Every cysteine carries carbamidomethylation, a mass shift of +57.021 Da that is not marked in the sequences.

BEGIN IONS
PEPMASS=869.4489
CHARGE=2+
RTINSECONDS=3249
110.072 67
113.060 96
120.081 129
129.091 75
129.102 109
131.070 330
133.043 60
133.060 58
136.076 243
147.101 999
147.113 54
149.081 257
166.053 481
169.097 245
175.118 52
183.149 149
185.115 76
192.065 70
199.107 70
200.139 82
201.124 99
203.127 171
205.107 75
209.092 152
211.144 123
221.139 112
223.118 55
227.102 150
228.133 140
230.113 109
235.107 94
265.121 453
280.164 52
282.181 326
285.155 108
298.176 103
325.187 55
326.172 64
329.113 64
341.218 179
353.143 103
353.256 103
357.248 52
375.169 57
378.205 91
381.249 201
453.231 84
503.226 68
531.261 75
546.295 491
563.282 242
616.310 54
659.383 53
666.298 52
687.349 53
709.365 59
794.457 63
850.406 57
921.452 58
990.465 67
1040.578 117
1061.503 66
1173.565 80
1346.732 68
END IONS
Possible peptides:
* YAICSALAASALPALVM(ox) - firm, 99%
Intensity explained: 34%
Cleavages seen: 8 of 16
Organism: Homo sapiens
Measured neutral mass: 1736.883 Da
Fragment annotation: y5 at 546.295 | y1 at 166.053 | y2 at 265.121 | internal ALP at 282.181 | immonium Y at 136.076 | internal PALV at 381.249 | internal AAS at 230.113 | y2-CH4SO at 201.124 | b2 at 235.107 | y3 at 378.205 | b10-H2O at 990.465 | b11-H2O at 1061.503 | immonium C(cam) at 133.043 | b9 at 921.452 | b8 at 850.406 | y6 at 659.383

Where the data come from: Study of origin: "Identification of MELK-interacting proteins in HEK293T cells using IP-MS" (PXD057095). This one is from Homo sapiens. The sample was digested using trypsin. Recorded with HCD fragmentation (instrument: Q Exactive HF).